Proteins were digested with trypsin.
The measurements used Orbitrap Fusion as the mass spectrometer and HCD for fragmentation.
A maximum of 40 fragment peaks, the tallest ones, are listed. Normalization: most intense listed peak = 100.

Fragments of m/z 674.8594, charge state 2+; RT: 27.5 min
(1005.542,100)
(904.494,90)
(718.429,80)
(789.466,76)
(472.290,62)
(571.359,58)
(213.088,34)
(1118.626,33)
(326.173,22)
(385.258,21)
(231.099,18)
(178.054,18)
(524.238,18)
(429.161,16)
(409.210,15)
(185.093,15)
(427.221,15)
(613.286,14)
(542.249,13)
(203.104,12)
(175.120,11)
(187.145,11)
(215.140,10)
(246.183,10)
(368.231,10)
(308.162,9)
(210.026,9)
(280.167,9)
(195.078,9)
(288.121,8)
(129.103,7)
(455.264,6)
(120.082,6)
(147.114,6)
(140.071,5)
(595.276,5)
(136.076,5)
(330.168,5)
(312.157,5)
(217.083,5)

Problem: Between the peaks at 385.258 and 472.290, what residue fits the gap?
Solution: The observed gap, 87.032, agrees with the residue mass of serine (S), 87.032.

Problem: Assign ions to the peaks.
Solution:
  175.120 y1
  385.258 y3
  472.290 y4
  571.359 y5
  718.429 y6
  789.466 y7
  904.494 y8
  1005.542 y9
  1118.626 y10
  231.099 b2
  368.231 y3-NH3
  455.264 y4-NH3
  213.088 b2-H2O
  326.173 b3-H2O
  427.221 b4-H2O
  542.249 b5-H2O
  613.286 b6-H2O
  203.104 a2
  185.093 internal-SP
  187.145 internal-TL-CO
  215.140 internal-TL
  217.083 internal-TD
  288.121 internal-TDA
  312.157 internal-LTD-H2O
  330.168 internal-LTD
  120.082 imm. F

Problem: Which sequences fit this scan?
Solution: ETLTDAFVSPIR (99%)

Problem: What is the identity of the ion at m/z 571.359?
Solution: The m/z 571.359 peak is y5, meaning the last 5 residues (VSPIR), charge 1+.

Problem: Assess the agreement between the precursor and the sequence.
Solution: Calculated m/z: 674.8590; error: +0.6 ppm.

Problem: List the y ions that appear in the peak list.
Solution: y1, y3, y4, y5, y6, y7, y8, y9 and y10.